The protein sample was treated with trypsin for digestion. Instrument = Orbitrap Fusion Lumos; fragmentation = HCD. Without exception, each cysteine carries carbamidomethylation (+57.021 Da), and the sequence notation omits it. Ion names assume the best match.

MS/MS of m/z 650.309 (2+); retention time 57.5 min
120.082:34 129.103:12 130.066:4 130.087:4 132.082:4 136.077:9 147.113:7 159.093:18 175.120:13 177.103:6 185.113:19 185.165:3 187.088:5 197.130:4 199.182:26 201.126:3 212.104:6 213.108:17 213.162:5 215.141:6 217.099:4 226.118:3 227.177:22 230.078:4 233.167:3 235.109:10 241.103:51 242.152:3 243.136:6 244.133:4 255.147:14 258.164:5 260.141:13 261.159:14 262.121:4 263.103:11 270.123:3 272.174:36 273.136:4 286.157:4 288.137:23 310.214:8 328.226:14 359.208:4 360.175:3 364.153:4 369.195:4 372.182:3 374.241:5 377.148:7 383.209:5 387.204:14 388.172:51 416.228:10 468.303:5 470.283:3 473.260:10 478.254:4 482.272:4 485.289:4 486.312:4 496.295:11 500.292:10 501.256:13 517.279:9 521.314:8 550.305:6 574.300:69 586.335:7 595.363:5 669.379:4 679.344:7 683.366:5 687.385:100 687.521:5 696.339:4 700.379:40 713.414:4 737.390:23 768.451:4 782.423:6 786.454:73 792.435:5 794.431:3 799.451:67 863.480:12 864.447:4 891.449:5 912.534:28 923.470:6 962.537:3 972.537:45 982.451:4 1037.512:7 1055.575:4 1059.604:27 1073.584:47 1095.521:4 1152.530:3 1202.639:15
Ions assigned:
- 147.113: y1 +K
- 261.159: y2 +N
- 374.241: y3 +L
- 521.314: y4 +F
- 737.390: y6 +SE
- 369.195: y6(2+)
- 923.470: y7 +W
- 1037.512: y8 +N
- 1152.530: y9 +D
- 263.103: b2 +FD
- 377.148: b3 +N
- 129.103: y1-H2O
- 130.087: y1-NH3
- 244.133: y2-NH3
- 235.109: a2
- 120.082: Imm-F
- 159.093: Imm-W
Best match: FDNWSEFLNK (high, 90%)
Mods: none; Calculated mass: 1298.5932 Da; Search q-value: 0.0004